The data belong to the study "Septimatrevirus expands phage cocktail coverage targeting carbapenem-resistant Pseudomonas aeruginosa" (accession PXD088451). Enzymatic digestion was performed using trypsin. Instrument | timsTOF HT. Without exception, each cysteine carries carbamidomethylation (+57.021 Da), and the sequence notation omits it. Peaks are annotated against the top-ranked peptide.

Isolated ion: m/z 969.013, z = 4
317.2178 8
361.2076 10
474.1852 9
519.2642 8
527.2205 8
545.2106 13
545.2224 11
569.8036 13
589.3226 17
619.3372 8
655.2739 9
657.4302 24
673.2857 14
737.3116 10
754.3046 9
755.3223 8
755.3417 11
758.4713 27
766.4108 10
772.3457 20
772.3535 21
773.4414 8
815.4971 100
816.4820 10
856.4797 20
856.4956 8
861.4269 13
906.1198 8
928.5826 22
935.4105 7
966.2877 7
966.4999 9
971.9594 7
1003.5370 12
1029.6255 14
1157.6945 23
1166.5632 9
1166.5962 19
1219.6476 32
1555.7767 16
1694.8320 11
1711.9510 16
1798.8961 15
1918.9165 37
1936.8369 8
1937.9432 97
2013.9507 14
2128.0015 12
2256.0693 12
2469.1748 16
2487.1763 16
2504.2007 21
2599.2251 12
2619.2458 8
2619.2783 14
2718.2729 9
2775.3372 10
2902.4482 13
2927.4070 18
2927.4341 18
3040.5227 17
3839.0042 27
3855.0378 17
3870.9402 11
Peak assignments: y3 at 317.2178, y7 at 657.4302, y8 at 758.4713, y9 at 815.4971, y10 at 928.5826, y11 at 1029.6255, y13 at 1157.6945, b9 at 966.4999, b10^2 at 519.2642, b11^2 at 569.8036, b12^2 at 619.3372, b16 at 1798.8961, b18 at 2013.9507, b19 at 2128.0015, b20 at 2256.0693, b22 at 2504.2007, b12-H2O at 1219.6476, b22-NH3 at 2487.1763, b23-H2O at 2599.2251, b27-H2O at 2927.4341, b28-H2O at 3040.5227
Match: KNADPQLAQATVTW[Dioxidation]NQNTNQFTLVGATIGTGVLAVAK (very low)
Precursor neutral mass: 3872.023 Da